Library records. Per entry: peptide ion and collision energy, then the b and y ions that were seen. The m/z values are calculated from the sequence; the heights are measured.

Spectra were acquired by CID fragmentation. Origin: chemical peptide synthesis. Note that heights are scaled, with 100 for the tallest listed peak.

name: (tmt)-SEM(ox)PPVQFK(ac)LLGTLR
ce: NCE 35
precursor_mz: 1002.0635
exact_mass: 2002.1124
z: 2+
mz: [288.203, 317.202, 446.245, 559.356, 593.280, 666.347, 672.440, 690.333, 705.927, 779.431, 787.386, 842.546, 843.966, 886.454, 989.614, 1014.513, 1117.673, 1161.581, 1216.741, 1313.794, 1331.687, 1410.847, 1444.771, 1557.855, 1686.925]
intensity: [1, 4, 53, 7, 34, 8, 8, 4, 15, 2, 2, 7, 3, 5, 4, 5, 12, 4, 1, 12, 8, 100, 5, 19, 6]
annotation: ["y2", "b1", "b2", "y5", "b3", "b9^2", "y6", "b4", "y12^2", "b11^2", "b5", "y7", "y14^2", "b6", "y8", "b7", "y9", "b8", "y10", "y11", "b9", "y12", "b10", "b11", "y14"]

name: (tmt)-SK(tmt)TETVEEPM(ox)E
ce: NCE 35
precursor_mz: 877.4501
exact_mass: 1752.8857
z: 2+
mz: [295.096, 392.149, 503.303, 521.191, 552.837, 617.358, 674.460, 681.879, 730.406, 803.924, 904.550, 1005.598, 1104.667, 1233.709, 1362.752]
intensity: [4, 37, 6, 2, 8, 25, 2, 73, 21, 23, 10, 6, 19, 25, 100]
annotation: ["y2", "y3", "b5^2", "y4", "b6^2", "b7^2", "b2", "b8^2", "b9^2", "b10^2", "b4", "b5", "b6", "b7", "b8"]

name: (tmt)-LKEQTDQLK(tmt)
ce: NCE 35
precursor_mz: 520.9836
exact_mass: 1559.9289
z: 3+
mz: [236.178, 300.700, 309.213, 364.729, 366.726, 376.276, 415.253, 417.250, 471.349, 472.766, 481.279, 489.360, 536.795, 545.801, 593.337, 600.392, 617.418, 728.450, 732.445, 829.498, 833.493, 944.525]
intensity: [1, 13, 9, 11, 7, 100, 18, 9, 18, 49, 12, 61, 34, 3, 71, 11, 22, 10, 16, 4, 6, 5]
annotation: ["b2^2", "b3^2", "y3^2", "b4^2", "y4^2", "y1", "b5^2", "y5^2", "b2", "b6^2", "y6^2", "y2", "b7^2", "y7^2", "b8^2", "b3", "y3", "b4", "y4", "b5", "y5", "b6"]

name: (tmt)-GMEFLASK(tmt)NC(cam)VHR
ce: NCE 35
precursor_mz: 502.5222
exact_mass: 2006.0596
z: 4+
mz: [175.119, 312.178, 343.164, 348.197, 377.208, 400.887, 411.246, 418.232, 438.582, 487.605, 521.793, 530.619, 547.275, 565.309, 571.277, 600.827, 611.657, 657.369, 661.881, 685.320, 694.343, 718.902, 730.903, 807.427, 848.452, 878.464]
intensity: [2, 3, 2, 2, 7, 16, 9, 3, 12, 25, 9, 1, 20, 50, 5, 100, 10, 21, 3, 12, 47, 1, 4, 10, 1, 2]
annotation: ["y1", "y2", "y5^2", "y6^3", "y7^3", "y8^3", "y3", "b2", "y9^3", "y10^3", "y6^2", "y11^3", "b3", "y7^2", "y4", "y8^2", "b12^3", "y9^2", "b8^2", "y5", "b4", "b9^2", "y10^2", "b5", "b11^2", "b6"]